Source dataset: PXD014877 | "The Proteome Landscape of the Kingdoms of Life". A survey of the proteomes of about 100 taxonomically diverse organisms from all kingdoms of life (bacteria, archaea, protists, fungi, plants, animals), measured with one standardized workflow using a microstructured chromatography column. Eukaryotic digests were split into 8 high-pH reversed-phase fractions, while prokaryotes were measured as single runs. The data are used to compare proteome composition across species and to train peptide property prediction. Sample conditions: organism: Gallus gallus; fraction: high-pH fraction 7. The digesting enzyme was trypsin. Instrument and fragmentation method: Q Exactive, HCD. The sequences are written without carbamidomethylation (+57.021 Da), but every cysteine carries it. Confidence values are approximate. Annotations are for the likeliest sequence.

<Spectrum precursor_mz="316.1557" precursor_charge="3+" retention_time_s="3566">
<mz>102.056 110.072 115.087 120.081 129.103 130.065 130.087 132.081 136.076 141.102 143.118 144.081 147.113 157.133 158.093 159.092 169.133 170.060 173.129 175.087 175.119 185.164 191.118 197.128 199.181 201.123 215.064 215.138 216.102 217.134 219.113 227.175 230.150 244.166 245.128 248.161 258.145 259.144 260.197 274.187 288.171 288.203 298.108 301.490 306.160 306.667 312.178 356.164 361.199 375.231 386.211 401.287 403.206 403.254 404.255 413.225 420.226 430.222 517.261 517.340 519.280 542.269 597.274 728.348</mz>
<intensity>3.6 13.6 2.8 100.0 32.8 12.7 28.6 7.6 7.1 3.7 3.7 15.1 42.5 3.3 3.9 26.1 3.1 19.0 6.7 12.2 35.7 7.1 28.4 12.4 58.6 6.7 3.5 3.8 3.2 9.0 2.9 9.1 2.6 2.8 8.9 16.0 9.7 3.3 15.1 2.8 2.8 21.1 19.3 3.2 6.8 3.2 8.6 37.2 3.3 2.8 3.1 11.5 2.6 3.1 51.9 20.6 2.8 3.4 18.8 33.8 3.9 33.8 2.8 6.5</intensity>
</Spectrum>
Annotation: 102.06 imm(E), 110.07 imm(H), 120.08 imm(F), 158.09 y1-NH3, 159.09 imm(W), 175.12 y1, 191.12 a2, 219.11 b2, 312.18 y2, 356.16 y5-NH3^2, 413.23 y3, 542.27 y4, 728.35 y5
Best candidate: AFWETHR - 98%
PTMs: none
Formula: C44H59N13O11
Theoretical neutral mass: 945.4457 Da
Bonds covered: 5 of 6
Taxon: Gallus gallus
Measured neutral mass: 945.445 Da
Residues whose order the peaks leave open: A1-F2